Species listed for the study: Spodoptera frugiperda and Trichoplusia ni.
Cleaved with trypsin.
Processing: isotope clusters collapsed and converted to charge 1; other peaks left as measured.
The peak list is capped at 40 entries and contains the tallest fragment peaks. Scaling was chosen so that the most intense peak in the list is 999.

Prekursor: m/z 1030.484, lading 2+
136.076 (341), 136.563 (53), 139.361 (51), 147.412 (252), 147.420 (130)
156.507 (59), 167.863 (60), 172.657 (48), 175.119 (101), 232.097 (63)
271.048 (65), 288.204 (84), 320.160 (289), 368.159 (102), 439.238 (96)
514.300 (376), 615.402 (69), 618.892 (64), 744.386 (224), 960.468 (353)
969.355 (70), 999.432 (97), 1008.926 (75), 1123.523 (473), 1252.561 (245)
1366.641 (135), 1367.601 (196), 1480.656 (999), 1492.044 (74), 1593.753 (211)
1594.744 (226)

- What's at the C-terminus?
  R, that is, arginine.

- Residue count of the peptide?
  It contains 17 residues.

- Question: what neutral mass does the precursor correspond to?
  The neutral mass is 2058.953 Da, from (m/z − 1.00728) × 2.

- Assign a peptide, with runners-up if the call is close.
  VGYFINNEYSETEPELR - 0.99

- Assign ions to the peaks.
  1480.656 [y12], 1123.523 [y9], 514.300 [y4], 960.468 [y8], 136.076 [imm Y], 320.160 [b3], 1252.561 [y10], 1594.744 [y13 M+1], 744.386 [y6], 1593.753 [y13], 368.159 [int GYF], 175.119 [y1], 288.204 [y2]

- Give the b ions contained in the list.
  b3.

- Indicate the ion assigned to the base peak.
  The signal at m/z 1480.656 is annotated y12: the last 12 residues (NNEYSETEPELR), charge 1+.

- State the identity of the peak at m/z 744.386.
  m/z 744.386 is y6: the last 6 residues (TEPELR), charge 1+.

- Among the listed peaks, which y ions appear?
  y1, y2, y4, y6, y8, y9, y10, y12 and y13.